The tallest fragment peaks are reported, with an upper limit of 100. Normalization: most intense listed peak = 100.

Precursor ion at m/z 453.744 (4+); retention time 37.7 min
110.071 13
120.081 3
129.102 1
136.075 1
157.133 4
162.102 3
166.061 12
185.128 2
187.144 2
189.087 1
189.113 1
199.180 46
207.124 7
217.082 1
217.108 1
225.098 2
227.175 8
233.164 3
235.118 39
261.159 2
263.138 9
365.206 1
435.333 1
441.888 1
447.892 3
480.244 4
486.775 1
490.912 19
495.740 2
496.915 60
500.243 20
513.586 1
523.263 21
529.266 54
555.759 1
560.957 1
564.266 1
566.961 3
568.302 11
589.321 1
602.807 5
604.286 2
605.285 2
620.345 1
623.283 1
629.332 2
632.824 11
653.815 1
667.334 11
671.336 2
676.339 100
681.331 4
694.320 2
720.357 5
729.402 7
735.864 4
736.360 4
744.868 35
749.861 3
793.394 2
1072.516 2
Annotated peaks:
y2 +PF: 263.14
y6: 729.40
y6++: 365.21
y8++ +SR: 486.78
y9++ +Y: 568.30
y10++ +E: 632.82
y11++ +S: 676.34
y12++ +H: 744.87
y12+++: 496.92
y13++ +P: 793.39
y13+++: 529.27
y14+++ +L: 566.96
b2 +LL: 227.18
y11-H2O++: 667.33
y12-H2O++: 735.86
y12-NH3++: 736.36
a2: 199.18
int. SE-CO: 189.09
int. PH-CO: 207.12
int. SE: 217.08
int. HS: 225.10
int. PH: 235.12
Imm-H: 110.07
Imm-F: 120.08
Imm-Y: 136.08
Candidate peptides: {"LLPHSEYSRPNRVPF": 0.99}
Modified residues: none
Formula: C83H126N24O22
Share of listed intensity explained: 76%
Bond coverage: 9 of 14
Protein: WD repeat-containing protein 20 (WDR20, Q8TBZ3)
Protein positions: 26-40
Taxon: Homo sapiens
Neutral mass: 1810.947 Da
Residues whose order the peaks leave open: S8-R9, P10-V13, P14-F15

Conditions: Species of origin: Homo sapiens. The spectra were recorded with HCD fragmentation.